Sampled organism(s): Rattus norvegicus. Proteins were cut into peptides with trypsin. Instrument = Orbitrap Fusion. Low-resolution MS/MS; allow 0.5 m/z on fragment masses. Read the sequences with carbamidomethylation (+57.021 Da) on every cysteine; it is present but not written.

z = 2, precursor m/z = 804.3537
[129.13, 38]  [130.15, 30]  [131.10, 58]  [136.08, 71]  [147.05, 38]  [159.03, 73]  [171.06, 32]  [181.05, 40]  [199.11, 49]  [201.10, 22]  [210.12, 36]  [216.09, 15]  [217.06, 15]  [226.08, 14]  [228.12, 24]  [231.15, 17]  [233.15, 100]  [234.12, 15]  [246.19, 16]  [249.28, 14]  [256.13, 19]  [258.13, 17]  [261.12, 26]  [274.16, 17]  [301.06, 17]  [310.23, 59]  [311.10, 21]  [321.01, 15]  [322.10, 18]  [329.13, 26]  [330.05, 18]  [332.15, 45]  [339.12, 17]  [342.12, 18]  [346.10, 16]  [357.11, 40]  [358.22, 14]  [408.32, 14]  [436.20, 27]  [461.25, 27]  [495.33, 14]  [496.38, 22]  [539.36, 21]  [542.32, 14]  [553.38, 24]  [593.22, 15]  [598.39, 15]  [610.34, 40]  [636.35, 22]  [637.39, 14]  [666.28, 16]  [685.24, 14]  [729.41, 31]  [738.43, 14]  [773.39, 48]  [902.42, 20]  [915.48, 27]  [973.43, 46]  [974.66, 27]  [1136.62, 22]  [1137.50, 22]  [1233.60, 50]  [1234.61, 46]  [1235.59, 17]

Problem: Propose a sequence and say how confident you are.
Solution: ESGTPYAEYGGWYK
Probability: 99%

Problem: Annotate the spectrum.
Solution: 147.05 y_1 | 310.23 y_2 | 496.38 y_3 | 553.38 y_4 | 610.34 y_5 | 773.39 y_6 | 902.42 y_7 | 973.43 y_8 | 1136.62 y_9 | 1233.60 y_10 | 274.16 b_3 | 129.13 y_1-H2O | 593.22 y_5-NH3 | 199.11 b_2-H2O | 256.13 b_3-H2O | 357.11 b_4-H2O | 246.19 a_3 | 136.08 imm Y | 159.03 imm W | 358.22 b_4-H2O isotope | 1234.61 y_10 isotope

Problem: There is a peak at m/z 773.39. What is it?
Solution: That peak, m/z 773.39, is y_6: the last 6 residues (YGGWYK), charge 1+.

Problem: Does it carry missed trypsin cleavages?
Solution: No.

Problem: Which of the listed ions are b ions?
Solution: b3.